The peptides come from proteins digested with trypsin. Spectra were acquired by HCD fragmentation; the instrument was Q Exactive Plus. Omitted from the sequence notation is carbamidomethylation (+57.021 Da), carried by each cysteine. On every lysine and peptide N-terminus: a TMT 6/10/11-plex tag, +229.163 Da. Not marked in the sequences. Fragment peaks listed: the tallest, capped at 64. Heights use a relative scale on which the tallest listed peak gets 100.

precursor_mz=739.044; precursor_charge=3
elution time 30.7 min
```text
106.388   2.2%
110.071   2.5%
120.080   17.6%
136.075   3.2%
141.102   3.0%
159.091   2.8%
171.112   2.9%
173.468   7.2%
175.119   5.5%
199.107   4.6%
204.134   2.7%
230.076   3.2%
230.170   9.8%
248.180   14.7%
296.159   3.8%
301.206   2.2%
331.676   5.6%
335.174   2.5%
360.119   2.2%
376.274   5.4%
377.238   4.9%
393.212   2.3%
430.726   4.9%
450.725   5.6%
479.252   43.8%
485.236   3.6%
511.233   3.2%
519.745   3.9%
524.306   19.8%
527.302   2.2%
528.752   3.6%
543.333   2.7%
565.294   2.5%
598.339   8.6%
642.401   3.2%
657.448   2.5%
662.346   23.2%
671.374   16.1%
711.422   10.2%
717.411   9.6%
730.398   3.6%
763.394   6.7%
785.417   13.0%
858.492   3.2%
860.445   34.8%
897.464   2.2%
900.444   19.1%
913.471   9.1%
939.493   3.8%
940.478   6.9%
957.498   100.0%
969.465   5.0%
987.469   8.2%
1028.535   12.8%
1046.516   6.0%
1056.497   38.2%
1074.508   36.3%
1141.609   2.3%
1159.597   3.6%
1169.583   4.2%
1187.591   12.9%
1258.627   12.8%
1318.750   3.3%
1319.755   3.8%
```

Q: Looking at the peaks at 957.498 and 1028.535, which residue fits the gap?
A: The separation is 71.037, consistent with alanine (A) at residue mass 71.037.

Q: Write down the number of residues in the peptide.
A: 18 amino acid residues.

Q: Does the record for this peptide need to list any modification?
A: Nope.

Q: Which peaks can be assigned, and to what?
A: {"175.119": "y1 +R", "565.294": "y5", "662.346": "y6 +P", "331.676": "y6 2+", "763.394": "y7 +T", "860.445": "y8 +P", "430.726": "y8 2+", "957.498": "y9 +P", "479.252": "y9 2+", "1028.535": "y10 +A", "1141.609": "y11 +L", "377.238": "b1 +F", "524.306": "b2 +F", "671.374": "b3 +F", "785.417": "b4 +N", "900.444": "b5 +D", "987.469": "b6 +S", "1074.508": "b7 +S", "1187.591": "b8 +L", "1258.627": "b9 +A", "939.493": "y9-H2O", "940.478": "y9-NH3", "969.465": "b6-H2O", "1056.497": "b7-H2O", "1169.583": "b8-H2O", "1046.516": "a7", "1159.597": "a8", "171.112": "int. PT-CO", "199.107": "int. PT", "230.076": "int. ND", "296.159": "int. PPT", "393.212": "int. PPTP", "120.080": "immonium F", "230.170": "whole tag"}

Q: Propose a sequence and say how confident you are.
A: {"FFFNDSSLAPPTPSTTTR": "99%"}

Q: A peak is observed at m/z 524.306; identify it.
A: The signal at m/z 524.306 is annotated b2: the first 2 residues (FF), charge 1+.